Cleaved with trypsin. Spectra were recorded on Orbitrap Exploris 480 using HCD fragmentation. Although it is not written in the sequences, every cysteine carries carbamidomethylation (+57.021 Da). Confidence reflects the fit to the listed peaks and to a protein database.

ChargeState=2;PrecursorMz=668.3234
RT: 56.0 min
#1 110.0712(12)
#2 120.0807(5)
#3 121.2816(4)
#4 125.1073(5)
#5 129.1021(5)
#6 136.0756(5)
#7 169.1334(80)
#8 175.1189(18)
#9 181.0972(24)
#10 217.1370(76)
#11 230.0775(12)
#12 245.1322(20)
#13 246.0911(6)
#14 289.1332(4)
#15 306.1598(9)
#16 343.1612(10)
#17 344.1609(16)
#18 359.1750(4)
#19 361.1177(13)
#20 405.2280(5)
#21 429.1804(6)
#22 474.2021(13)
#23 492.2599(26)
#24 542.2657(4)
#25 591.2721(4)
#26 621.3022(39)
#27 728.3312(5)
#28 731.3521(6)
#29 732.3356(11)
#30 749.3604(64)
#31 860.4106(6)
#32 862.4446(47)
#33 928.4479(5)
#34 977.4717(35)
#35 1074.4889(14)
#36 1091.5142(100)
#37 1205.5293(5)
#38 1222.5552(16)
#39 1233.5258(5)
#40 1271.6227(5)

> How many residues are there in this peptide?
Peptide length = 11 residues.

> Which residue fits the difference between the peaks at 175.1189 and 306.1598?
The residue mass of methionine (M) is 131.0405, which matches the gap of 131.0409.

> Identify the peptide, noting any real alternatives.
LMNDLQESVMR
Estimated probability: 99%

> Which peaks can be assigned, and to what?
m/z 1091.5142: y9
m/z 217.1370: a2
m/z 749.3604: y6
m/z 862.4446: y7
m/z 621.3022: y5
m/z 977.4717: y8
m/z 492.2599: y4
m/z 245.1322: b2
m/z 175.1189: y1
m/z 1222.5552: y10
m/z 1074.4889: y9-NH3
m/z 361.1177: internal-MND
m/z 474.2021: b4
m/z 230.0775: internal-ND
m/z 732.3356: y6-NH3
m/z 343.1612: internal-NDL
m/z 306.1598: y2
m/z 246.0911: internal-MN
m/z 731.3521: y6-H2O
m/z 405.2280: y3
m/z 1205.5293: y10-NH3
m/z 289.1332: y2-NH3
m/z 359.1750: b3